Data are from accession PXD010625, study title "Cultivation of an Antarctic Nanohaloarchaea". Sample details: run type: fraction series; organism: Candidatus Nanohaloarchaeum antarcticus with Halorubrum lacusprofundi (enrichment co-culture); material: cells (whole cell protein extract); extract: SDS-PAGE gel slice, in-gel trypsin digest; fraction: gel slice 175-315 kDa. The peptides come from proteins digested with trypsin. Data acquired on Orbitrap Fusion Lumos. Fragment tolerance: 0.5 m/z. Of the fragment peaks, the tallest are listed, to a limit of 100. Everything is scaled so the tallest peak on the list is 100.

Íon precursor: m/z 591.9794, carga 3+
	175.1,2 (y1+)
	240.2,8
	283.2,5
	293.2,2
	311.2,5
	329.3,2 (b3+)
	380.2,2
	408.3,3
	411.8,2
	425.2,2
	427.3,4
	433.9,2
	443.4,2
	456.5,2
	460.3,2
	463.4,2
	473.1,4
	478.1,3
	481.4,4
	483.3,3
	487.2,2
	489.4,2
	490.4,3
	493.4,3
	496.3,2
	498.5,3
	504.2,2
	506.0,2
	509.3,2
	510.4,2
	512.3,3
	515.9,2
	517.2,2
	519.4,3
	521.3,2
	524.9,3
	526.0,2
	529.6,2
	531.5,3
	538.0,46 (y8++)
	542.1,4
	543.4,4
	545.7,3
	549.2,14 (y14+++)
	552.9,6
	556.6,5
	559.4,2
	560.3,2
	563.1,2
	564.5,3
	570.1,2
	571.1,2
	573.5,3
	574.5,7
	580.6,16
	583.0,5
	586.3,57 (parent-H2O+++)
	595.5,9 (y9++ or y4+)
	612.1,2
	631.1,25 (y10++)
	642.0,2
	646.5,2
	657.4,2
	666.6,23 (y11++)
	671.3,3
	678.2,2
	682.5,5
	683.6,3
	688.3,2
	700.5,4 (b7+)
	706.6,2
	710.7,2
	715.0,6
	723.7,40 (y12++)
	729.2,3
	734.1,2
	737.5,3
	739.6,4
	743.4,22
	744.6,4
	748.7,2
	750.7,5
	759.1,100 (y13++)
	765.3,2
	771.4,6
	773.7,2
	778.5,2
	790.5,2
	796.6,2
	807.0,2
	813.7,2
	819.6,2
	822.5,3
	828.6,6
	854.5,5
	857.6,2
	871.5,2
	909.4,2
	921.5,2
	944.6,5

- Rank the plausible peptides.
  {"EKANAADLPIREQYR": "99%"}

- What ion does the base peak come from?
  mz=759.1; ion=y13++; description=the last 13 residues (ANAADLPIREQYR), charge 2+